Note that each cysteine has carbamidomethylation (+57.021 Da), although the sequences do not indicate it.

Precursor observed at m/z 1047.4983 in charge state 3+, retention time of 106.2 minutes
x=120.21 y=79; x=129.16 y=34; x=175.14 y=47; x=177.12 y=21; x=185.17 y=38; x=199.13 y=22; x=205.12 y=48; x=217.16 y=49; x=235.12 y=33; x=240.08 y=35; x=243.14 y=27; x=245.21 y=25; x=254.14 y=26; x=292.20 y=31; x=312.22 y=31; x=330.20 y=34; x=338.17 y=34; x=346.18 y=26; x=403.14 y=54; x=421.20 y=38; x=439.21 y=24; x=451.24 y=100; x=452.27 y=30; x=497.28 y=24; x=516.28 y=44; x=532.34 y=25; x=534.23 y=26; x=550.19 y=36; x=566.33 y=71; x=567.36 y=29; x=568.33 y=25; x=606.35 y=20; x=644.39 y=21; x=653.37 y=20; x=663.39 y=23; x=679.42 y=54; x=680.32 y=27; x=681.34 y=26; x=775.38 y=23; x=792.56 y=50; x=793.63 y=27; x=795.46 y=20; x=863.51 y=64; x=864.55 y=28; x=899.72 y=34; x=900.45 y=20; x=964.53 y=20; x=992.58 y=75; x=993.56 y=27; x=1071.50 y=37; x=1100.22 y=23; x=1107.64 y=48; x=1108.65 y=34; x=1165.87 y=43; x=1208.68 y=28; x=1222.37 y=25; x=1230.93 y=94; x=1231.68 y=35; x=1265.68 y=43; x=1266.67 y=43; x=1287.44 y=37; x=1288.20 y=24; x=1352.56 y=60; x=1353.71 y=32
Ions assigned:
y1: 175.14
y2: 338.17
y3: 451.24
y4: 566.33
y5: 679.42
y6: 792.56
y7: 863.51
y8: 992.58
y9: 1107.64
y10: 1208.68
y11: 1265.68
y12: 1352.56
y16²⁺: 899.72
y19²⁺: 1071.50
y22²⁺: 1230.93
y23²⁺: 1287.44
b2: 205.12
b4: 439.21
b23²⁺: 1231.68
y6-NH3: 775.38
b4-H2O: 421.20
b6-H2O: 663.39
a2: 177.12
a6: 653.37
immonium F: 120.21
y3+i: 452.27
y4+i: 567.36
y5+i: 680.32
y6+i: 793.63
y7+i: 864.55
y8+i: 993.56
y9+i: 1108.65
y12+i: 1353.71
Best match: FGFSEIMMGTLEKDTTSGTDEALLDIYR (confidence 0.99)
Mods: none
Molecular formula: C137H214N32O48S2
Calculated monoisotopic mass: 3139.4730 Da
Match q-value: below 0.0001
Protein: DNA-directed RNA polymerase subunit beta (rpoB, P60281)
Location: 243-270
Organism: Mycolicibacterium smegmatis
Measured neutral mass: 3139.473 Da

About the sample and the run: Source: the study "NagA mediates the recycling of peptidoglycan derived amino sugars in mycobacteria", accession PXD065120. The specimen is from Mycolicibacterium smegmatis. Sample details: material: whole cells; medium: Middlebrook 7H9; time: mid-exponential phase (OD600 0.8); genotype: wild type. The digesting enzyme was trypsin. Tandem mass spectra were obtained on Orbitrap Fusion. Expect fragment mass errors of up to 0.5 m/z.